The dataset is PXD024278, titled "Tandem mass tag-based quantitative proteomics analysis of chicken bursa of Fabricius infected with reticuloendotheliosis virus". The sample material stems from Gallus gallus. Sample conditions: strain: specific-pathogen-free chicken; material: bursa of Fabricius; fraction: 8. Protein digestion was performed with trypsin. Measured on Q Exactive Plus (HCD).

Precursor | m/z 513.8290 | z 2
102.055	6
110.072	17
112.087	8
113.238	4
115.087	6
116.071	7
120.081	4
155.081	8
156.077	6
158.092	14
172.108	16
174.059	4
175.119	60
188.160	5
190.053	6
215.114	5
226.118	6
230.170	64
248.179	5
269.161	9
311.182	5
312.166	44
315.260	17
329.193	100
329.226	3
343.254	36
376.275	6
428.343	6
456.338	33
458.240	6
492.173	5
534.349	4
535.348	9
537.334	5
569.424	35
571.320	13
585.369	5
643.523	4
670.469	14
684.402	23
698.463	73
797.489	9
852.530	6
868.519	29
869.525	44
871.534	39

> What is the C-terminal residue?
Arginine, written R.

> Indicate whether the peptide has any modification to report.
Yes, the peptide has a TMT 6/10/11-plex tag on the N-terminus.

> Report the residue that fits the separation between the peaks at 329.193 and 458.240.
Observed difference: 129.047. Matching residue: glutamate (E). Residue mass: 129.043.

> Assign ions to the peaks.
102.055 -> E immonium; 112.087 -> R-NH3 immonium; 155.081 -> internal PG; 158.092 -> y1-NH3; 175.119 -> y1; 215.114 -> y2-NH3; 230.170 -> tag ion; 311.182 -> y3-H2O; 312.166 -> y3-NH3; 315.260 -> a1; 329.193 -> y3; 343.254 -> b1; 428.343 -> a2; 456.338 -> b2; 458.240 -> y4; 569.424 -> b3; 571.320 -> y5; 670.469 -> a4; 684.402 -> y6; 698.463 -> b4

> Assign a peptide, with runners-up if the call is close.
[TMT6plex]-LILEPGR (98%)

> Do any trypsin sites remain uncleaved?
No.